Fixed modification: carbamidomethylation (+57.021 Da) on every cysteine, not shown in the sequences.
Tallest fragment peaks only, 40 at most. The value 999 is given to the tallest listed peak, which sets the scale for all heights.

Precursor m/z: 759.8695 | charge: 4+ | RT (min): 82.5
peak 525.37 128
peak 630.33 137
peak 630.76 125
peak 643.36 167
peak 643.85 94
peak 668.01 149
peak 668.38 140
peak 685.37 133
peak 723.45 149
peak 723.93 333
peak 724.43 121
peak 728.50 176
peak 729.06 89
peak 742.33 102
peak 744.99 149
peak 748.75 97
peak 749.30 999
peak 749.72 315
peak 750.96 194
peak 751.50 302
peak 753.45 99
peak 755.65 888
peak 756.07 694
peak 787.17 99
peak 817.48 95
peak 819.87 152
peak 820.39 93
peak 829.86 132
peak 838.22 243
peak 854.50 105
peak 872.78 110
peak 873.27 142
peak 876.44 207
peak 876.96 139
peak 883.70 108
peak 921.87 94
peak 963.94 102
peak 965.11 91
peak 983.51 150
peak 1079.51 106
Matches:
#1 [Carbamyl]-TFEEKDIELHLESSSHQETLDHIQK - 70%
Neutral mass: 3035.449 Da
Labelled peaks:
525.37 → y4
643.36 → b10^2+
668.38 → y11^2+ or y17^3+
753.45 → y6
819.87 → y14^2+
854.50 → y7
876.44 → y15^2+
983.51 → y8

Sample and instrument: This sample is of Homo sapiens origin. Cleavage enzyme: trypsin. Instrument used: Orbitrap Fusion Lumos. Fragmentation used: HCD. Low-resolution MS/MS; allow 0.5 m/z on fragment masses.